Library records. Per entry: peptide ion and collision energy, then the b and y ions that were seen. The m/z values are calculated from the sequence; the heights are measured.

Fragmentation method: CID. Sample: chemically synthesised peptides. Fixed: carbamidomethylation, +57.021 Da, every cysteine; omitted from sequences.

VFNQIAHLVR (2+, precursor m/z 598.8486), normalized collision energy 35
m/z 475.780 I 100 y(8)++
m/z 524.330 I 75 y(4)
m/z 708.452 I 67 y(6)
m/z 549.314 I 54 y(9)++
m/z 950.553 I 42 y(8)
m/z 1022.578 I 34 b(9)
m/z 387.271 I 33 y(3)
m/z 595.367 I 29 y(5)
m/z 489.246 I 24 b(4)
m/z 810.426 I 24 b(7)
m/z 836.510 I 24 y(7)
m/z 923.510 I 23 b(8)
m/z 274.187 I 14 y(2)
m/z 673.367 I 12 b(6)
m/z 247.144 I 11 b(2)
m/z 361.187 I 9 b(3)
m/z 175.119 I 6 y(1)
m/z 1097.621 I 5 y(9)
m/z 418.759 I 4 y(7)++
m/z 354.729 I 2 y(6)++
m/z 405.716 I 2 b(7)++
m/z 462.259 I 2 b(8)++
m/z 511.793 I 1 b(9)++

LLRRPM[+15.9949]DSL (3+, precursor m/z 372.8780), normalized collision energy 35
m/z 493.266 I 100 b(8)++
m/z 449.750 I 4 b(7)++
m/z 132.102 I 3 y(1)
m/z 502.271 I 1 y(8)++

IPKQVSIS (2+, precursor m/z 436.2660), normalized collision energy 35
m/z 379.724 I 100 y(7)++
m/z 383.745 I 41 b(7)++
m/z 758.441 I 35 y(7)
m/z 653.398 I 22 b(6)
m/z 661.388 I 18 y(6)
m/z 766.482 I 16 b(7)
m/z 566.366 I 15 b(5)
m/z 327.203 I 10 b(6)++
m/z 219.134 I 6 y(2)
m/z 211.144 I 5 b(2)
m/z 306.166 I 2 y(3)
m/z 339.239 I 2 b(3)
m/z 405.234 I 2 y(4)
m/z 467.298 I 2 b(4)

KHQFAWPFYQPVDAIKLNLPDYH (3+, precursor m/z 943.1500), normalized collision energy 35
m/z 1255.155 I 100 b(21)++
m/z 1015.523 I 87 y(17)++
m/z 1149.115 I 76 b(19)++
m/z 1336.687 I 56 b(22)++
m/z 798.405 I 44 b(6)
m/z 531.220 I 41 y(4)
m/z 747.901 I 41 y(13)++
m/z 1108.562 I 41 y(18)++
m/z 1217.615 I 29 y(20)++
m/z 1333.648 I 29 b(10)
m/z 871.431 I 27 y(7)
m/z 999.526 I 27 y(8)
m/z 1494.795 I 26 y(13)
m/z 319.140 I 24 y(2)
m/z 667.327 I 20 b(10)++
m/z 858.420 I 20 b(14)++
m/z 1035.552 I 20 b(17)++
m/z 1092.573 I 20 b(18)++
m/z 1281.644 I 19 y(21)++
m/z 758.347 I 17 y(6)
m/z 1205.589 I 16 b(9)
m/z 895.457 I 14 b(7)
m/z 612.325 I 13 b(5)
m/z 1298.674 I 13 y(11)
m/z 644.304 I 11 y(5)
m/z 914.962 I 11 b(15)++
m/z 1112.610 I 11 y(9)
m/z 979.010 I 10 b(16)++
m/z 1183.647 I 10 y(10)
m/z 603.298 I 9 b(9)++
m/z 765.388 I 9 b(12)++
m/z 822.902 I 9 b(13)++
m/z 893.462 I 9 y(15)++
m/z 1042.526 I 9 b(8)
m/z 1144.081 I 7 y(19)++
m/z 500.267 I 4 y(8)++
m/z 541.288 I 4 b(4)
m/z 592.327 I 4 y(10)++
m/z 966.996 I 4 y(16)++
m/z 1350.174 I 4 y(22)++
m/z 1644.796 I 4 b(13)
m/z 394.220 I 3 b(3)
m/z 434.167 I 3 y(3)
m/z 649.841 I 3 y(11)++
m/z 715.854 I 3 b(11)++
m/z 1197.641 I 3 b(20)++
m/z 1397.742 I 3 y(12)
m/z 1529.769 I 3 b(12)
m/z 1828.917 I 3 b(15)
m/z 521.767 I 1 b(8)++
m/z 811.930 I 1 y(14)++

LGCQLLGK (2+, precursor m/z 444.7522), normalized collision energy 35
m/z 388.210 I 100 y(7)++
m/z 359.699 I 27 y(6)++
m/z 775.413 I 23 y(7)
m/z 718.392 I 19 y(6)
m/z 204.134 I 15 y(2)
m/z 685.370 I 12 b(6)
m/z 317.218 I 8 y(3)
m/z 331.143 I 8 b(3)
m/z 430.302 I 8 y(4)
m/z 558.361 I 8 y(5)
m/z 171.113 I 4 b(2)
m/z 572.286 I 4 b(5)